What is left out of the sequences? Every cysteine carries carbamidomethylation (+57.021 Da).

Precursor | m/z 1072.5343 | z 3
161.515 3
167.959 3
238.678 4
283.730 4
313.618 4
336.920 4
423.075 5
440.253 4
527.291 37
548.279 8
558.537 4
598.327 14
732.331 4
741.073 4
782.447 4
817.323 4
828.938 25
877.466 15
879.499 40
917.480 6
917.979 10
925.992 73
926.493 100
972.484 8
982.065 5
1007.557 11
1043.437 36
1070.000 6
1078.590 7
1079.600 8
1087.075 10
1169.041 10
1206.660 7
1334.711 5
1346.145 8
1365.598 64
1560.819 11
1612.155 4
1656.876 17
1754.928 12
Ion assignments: y9++ 440.253, y5+ 527.291, internal PPPQQ 548.279, y6+ 598.327, y8+ 782.447, y16++ 828.938, y17++ 877.466, y9+ 879.499, y18-NH3++ 917.480, y18-NH3++ iso1 917.979, y18++ 925.992, y18++ iso1 926.493, y10+ 1007.557, b10+ 1043.437, y11+ 1078.590, y11+ iso1 1079.600, y21++ 1087.075, b22++ 1169.041, y12+ 1206.660, y13+ 1334.711, b13+ 1365.598, y16+ 1656.876
Candidate sequences:
1. YSEATEHPGAPPQPPPPQQQAQPALAPPSAR, probable, 90%
Formula: C142H215N41O45
Bonds covered: 12 of 30
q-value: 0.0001
Protein: Microtubule-associated protein 6 (MAP6, Q96JE9)
Position in protein: 33-63
Protein's organism: Homo sapiens
Order taken from the database: Y1-A10, P11-Q13, P16-Q18, A24-L25, P27-R31

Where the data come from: Organism of origin: Homo sapiens. Protease used: trypsin. Note that the data were acquired on Orbitrap Fusion Lumos with HCD fragmentation.